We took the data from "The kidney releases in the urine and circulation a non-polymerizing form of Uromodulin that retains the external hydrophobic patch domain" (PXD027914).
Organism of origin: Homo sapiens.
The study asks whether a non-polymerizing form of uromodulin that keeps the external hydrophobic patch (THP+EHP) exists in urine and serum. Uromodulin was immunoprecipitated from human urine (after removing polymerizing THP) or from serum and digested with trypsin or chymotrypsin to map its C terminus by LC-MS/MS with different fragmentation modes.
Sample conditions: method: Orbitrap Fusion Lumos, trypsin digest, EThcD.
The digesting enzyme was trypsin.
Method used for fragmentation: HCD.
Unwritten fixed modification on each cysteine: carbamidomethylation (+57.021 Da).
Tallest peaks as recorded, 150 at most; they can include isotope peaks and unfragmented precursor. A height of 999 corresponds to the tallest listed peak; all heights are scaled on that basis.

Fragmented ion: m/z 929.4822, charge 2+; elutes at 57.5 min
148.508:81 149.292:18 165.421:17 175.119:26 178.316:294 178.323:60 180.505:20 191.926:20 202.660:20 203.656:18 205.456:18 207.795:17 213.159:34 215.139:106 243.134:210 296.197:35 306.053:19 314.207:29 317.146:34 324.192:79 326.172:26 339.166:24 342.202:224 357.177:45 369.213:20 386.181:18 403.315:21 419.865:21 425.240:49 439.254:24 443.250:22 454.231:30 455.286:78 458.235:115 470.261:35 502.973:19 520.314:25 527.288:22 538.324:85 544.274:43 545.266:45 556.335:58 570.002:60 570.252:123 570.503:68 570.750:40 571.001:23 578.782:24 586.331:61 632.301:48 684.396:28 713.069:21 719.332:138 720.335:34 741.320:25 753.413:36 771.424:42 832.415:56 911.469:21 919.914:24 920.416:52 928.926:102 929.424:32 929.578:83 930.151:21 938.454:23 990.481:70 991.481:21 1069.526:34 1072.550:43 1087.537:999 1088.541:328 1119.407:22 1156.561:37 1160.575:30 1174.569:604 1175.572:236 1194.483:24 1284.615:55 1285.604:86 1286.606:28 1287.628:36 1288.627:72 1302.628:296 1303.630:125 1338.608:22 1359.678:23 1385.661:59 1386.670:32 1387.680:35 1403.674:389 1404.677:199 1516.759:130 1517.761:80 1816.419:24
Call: Q(+0.98)IVLTQSPAIMSASPGQ(+0.98)K - good
Monoisotopic mass: 1856.9554 Da
Bond coverage: 7 of 17
Neutral mass: 1856.950 Da
Fragment ions:
1087.537 y11
1174.569 y12
1403.674 y14
1088.541 y11+i
1302.628 y13
1175.572 y12+i
342.202 b3
243.134 b2
1404.677 y14+i
1516.759 y15
1303.630 y13+i
215.139 a2
1285.604 y13-NH3
538.324 b5-H2O
1517.761 y15+i
324.192 b3-H2O
455.286 b4
990.481 y10
1385.661 y14-H2O
556.335 b5
1284.615 y13-H2O
544.274 y11²⁺
771.424 b7
1156.561 y12-H2O
753.413 b7-H2O
1387.680 y14-H2O+2i
213.159 int. IV
1069.526 y11-H2O
317.146 int. TQS
1386.670 y14-H2O+i
314.207 a3
684.396 b6
1286.606 y13-NH3+i
578.782 y12-H2O²⁺
991.481 y10+i
369.213 int. SPAI